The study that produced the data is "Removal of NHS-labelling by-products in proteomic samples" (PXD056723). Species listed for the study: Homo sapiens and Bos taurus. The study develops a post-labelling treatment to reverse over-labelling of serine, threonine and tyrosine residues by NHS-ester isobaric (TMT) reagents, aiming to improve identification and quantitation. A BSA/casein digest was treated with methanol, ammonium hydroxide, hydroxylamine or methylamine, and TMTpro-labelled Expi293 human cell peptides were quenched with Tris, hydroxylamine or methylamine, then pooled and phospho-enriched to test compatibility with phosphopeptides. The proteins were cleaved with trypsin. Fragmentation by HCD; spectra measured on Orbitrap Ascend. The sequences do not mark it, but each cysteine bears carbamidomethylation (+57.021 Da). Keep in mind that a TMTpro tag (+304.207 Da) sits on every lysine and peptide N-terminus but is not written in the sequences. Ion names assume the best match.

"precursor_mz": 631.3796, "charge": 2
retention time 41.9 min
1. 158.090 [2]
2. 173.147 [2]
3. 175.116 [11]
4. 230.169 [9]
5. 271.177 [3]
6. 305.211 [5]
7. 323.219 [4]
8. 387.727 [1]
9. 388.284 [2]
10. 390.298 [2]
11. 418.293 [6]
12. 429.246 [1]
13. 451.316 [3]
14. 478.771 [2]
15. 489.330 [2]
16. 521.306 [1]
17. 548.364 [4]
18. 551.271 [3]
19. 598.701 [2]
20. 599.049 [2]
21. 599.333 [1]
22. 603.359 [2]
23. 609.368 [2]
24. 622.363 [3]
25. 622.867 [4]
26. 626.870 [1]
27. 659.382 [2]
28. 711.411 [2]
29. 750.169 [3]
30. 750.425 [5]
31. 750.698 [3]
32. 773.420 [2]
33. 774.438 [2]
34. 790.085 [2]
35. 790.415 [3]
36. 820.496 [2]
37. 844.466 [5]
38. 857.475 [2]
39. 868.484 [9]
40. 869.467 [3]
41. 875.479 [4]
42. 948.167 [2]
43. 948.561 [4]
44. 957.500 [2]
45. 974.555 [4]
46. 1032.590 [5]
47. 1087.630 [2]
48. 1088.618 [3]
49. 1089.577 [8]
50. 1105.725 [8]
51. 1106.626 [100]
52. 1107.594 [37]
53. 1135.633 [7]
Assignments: 175.116 = y1, 659.382 = y6, 773.420 = y7, 844.466 = y8, 418.293 = b1, 489.330 = b2, 774.438 = b5, 875.479 = b6, 974.555 = b7, 1087.630 = b8, 158.090 = y1-NH3, 271.177 = y2-NH3, 857.475 = b6-H2O, 390.298 = a1, 622.363 = parent-H2O²⁺, 622.867 = parent-NH3²⁺, 305.211 = tag ion
Hits:
1. LANNGTVLR (confidence 99%)
Modifications: only the fixed ones; Molecular formula: C48[13C]7H97N15[15N]2O16; Matched intensity: 19%; Cleavages seen: 7 of 8; Protein: 5'-nucleotidase domain-containing protein 1 (NT5DC1, Q5TFE4); Location: 78-86; Neutral mass: 1260.745 Da; Stretches of unproven order: N4-G5